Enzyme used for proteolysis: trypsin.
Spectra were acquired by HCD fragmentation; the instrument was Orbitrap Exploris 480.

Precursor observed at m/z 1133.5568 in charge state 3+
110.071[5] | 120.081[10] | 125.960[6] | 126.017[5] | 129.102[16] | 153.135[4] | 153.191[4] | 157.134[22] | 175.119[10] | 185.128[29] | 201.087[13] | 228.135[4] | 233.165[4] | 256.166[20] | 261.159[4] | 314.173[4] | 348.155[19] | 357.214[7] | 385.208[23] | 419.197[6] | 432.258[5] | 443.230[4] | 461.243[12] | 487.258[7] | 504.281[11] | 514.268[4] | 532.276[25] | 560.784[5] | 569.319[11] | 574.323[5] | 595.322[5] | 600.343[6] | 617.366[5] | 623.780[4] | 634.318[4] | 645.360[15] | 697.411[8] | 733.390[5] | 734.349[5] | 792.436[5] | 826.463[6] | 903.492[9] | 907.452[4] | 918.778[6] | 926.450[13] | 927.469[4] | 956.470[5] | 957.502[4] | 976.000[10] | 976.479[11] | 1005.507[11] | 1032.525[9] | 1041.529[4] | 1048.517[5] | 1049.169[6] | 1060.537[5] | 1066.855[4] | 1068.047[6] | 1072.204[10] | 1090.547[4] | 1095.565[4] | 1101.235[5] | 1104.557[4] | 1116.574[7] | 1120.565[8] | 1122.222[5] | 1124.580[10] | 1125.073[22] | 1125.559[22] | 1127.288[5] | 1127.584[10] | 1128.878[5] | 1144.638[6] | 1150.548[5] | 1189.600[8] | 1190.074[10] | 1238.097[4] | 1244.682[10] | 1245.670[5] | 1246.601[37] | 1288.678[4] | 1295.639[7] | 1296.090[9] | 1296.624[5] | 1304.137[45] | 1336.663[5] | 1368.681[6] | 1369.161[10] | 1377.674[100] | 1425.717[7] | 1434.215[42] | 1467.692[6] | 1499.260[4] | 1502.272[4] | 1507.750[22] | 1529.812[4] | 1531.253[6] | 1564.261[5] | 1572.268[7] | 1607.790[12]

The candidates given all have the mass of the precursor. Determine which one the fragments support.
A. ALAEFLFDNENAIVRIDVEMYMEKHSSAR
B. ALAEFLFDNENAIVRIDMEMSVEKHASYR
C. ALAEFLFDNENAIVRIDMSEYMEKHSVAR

Answer: C
Ion matches (b and y): 23 for A, 24 for B and 30 for C.

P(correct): 0.99
Labelled peaks:
y1 +R	175.119
y4 +SVA	432.258
y5 +H	569.319
y6 +K	697.411
y7 +E	826.463
y8 +M	957.502
y9 +Y	1120.565
y9^2+	560.784
y11 +SE	1336.663
y12 +M	1467.692
y12^2+	734.349
y15^2+ +RID	926.450
y16^2+ +V	976.000
y17^2+ +I	1032.525
y18^2+ +A	1068.047
y19^2+ +N	1125.073
y20^2+ +E	1189.600
y21^2+ +N	1246.601
y22^2+ +D	1304.137
y23^2+ +F	1377.674
y24^2+ +L	1434.215
y25^2+ +F	1507.750
y26^2+ +E	1572.268
y27^2+ +A	1607.790
b2 +AL	185.128
b3 +A	256.166
b4 +E	385.208
b5 +F	532.276
b6 +L	645.360
b7 +F	792.436
b8 +D	907.452
b10 +NE	1150.548
y19-17^2+	1116.574
y21-17^2+	1238.097
y23-18^2+	1368.681
y23-17^2+	1369.161
y24-17^2+	1425.717
b5-18	514.268
a2	157.134
a4	357.214
a5	504.281
a6	617.366
internal AE	201.087
internal FL-28	233.165
internal FL	261.159
internal LAE	314.173
internal AEF	348.155
internal LAEF	461.243
Imm-H	110.071
Imm-F	120.081